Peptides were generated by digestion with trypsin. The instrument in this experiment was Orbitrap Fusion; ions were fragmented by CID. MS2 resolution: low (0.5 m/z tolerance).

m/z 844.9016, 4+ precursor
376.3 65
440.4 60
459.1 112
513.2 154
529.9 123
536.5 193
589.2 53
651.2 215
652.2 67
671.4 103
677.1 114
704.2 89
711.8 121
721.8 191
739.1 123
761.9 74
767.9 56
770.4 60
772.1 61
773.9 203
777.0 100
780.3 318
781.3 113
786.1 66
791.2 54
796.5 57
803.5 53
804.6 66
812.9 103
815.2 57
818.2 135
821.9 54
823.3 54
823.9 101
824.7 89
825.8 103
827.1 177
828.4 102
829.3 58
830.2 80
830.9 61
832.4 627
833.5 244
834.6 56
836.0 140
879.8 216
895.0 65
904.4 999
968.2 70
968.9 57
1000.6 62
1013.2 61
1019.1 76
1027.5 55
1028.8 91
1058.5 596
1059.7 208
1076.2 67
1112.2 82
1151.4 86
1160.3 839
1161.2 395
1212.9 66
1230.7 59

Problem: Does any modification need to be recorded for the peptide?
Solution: Yes, list a TMT 6/10/11-plex tag on the N-terminus, acetylation on K20, carbamidomethylation on C24 and a TMT 6/10/11-plex tag on K25.

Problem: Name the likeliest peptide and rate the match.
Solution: (tmt)-MEVDQPEPADTQPEDISESK(ac)VEDC(cam)K(tmt) [very strong]

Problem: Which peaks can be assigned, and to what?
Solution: 376.3 y1, 536.5 y2, 651.2 y3, 780.3 y4, 440.4 y5++, 677.1 y9++, 904.4 y13++, 968.2 y14++, 1076.2 y16++, 1160.3 y18++, 773.9 y18+++, 589.2 b3, 704.2 b4, 832.4 b5, 1058.5 b7, 529.9 b7++, 671.4 b10++, 786.1 b12++, 1013.2 b16++, 777.0 b12-H2O++, 652.2 y3 13C, 781.3 y4 13C, 833.5 b5 13C, 1059.7 b7 13C